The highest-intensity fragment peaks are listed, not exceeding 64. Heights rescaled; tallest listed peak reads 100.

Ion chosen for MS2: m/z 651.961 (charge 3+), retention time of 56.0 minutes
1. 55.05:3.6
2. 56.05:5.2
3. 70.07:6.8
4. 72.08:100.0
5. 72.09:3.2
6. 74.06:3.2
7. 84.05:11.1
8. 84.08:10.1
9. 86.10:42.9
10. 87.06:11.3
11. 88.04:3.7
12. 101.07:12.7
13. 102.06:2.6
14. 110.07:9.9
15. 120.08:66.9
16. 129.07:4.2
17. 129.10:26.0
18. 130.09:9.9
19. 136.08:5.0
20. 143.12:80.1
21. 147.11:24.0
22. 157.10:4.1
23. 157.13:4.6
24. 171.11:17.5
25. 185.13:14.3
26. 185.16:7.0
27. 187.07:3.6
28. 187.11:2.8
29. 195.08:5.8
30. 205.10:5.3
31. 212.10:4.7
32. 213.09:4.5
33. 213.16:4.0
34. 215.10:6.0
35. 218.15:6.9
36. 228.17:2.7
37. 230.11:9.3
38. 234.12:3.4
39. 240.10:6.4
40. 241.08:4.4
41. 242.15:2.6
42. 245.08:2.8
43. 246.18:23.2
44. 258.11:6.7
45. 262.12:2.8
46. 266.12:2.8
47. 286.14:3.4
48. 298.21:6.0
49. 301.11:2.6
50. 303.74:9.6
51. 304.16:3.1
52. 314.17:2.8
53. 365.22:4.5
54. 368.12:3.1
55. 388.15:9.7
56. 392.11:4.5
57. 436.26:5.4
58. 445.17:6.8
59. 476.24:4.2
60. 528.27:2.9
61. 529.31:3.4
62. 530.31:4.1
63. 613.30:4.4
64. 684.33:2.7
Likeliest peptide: QEFGVADDFNFAHDDVK (prob. 90%)
Mods: none | Molecular formula: C87H120N22O30 | Calculated mass: 1952.8541 Da | Share of listed intensity explained: 74% | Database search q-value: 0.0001 | Protein match: UDP-galactopyranose mutase (Glf) (R53137_KAKDMLNK_00475, A0ABM9MQX2) | Species: Fructobacillus tropaeoli | Observed mass: 1952.861 Da | Stretches of unproven order: Q1-E2, F3-F11
Fragment annotation:
1. 55.05:3.6 none
2. 56.05:5.2 none
3. 70.07:6.8 none
4. 72.08:100.0 Imm-V
5. 72.09:3.2 none
6. 74.06:3.2 y1++
7. 84.05:11.1 Imm-E-H2O
8. 84.08:10.1 Imm-K-NH3
9. 86.10:42.9 none
10. 87.06:11.3 Imm-N
11. 88.04:3.7 Imm-D
12. 101.07:12.7 a1
13. 102.06:2.6 Imm-E
14. 110.07:9.9 Imm-H
15. 120.08:66.9 Imm-F
16. 129.07:4.2 none
17. 129.10:26.0 y1-H2O
18. 130.09:9.9 y1-NH3
19. 136.08:5.0 none
20. 143.12:80.1 internal-VA-CO
21. 147.11:24.0 y1
22. 157.10:4.1 internal-GV
23. 157.13:4.6 none
24. 171.11:17.5 internal-VA
25. 185.13:14.3 none
26. 185.16:7.0 none
27. 187.07:3.6 internal-AD
28. 187.11:2.8 internal-DV-CO
29. 195.08:5.8 none
30. 205.10:5.3 internal-FG
31. 212.10:4.7 none
32. 213.09:4.5 none
33. 213.16:4.0 none
34. 215.10:6.0 internal-DV
35. 218.15:6.9 none
36. 228.17:2.7 y2-H2O
37. 230.11:9.3 a2
38. 234.12:3.4 internal-FN-CO
39. 240.10:6.4 b2-H2O
40. 241.08:4.4 b2-NH3
41. 242.15:2.6 none
42. 245.08:2.8 none
43. 246.18:23.2 y2
44. 258.11:6.7 b2
45. 262.12:2.8 internal-FN
46. 266.12:2.8 none
47. 286.14:3.4 internal-VAD
48. 298.21:6.0 none
49. 301.11:2.6 none
50. 303.74:9.6 none
51. 304.16:3.1 none
52. 314.17:2.8 none
53. 365.22:4.5 none
54. 368.12:3.1 internal-HDD
55. 388.15:9.7 b3-NH3
56. 392.11:4.5 none
57. 436.26:5.4 none
58. 445.17:6.8 b4-NH3
59. 476.24:4.2 y4
60. 528.27:2.9 none
61. 529.31:3.4 none
62. 530.31:4.1 none
63. 613.30:4.4 y5
64. 684.33:2.7 y6

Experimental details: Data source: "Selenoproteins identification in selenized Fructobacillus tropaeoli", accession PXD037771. Species sampled: Fructobacillus tropaeoli. The study examines how the lactic acid bacterium Fructobacillus tropaeoli CRL 2034 makes selenoproteins. Cells were grown with 0 or 5 ppm selenium, and their cell-free extracts were separated by size-exclusion chromatography with selenium detection by ICP-MS. The main selenium peak was then digested and analysed by shotgun proteomics. Digestion was done with trypsin. Instrument used: Q Exactive HF. Fragmentation used: HCD.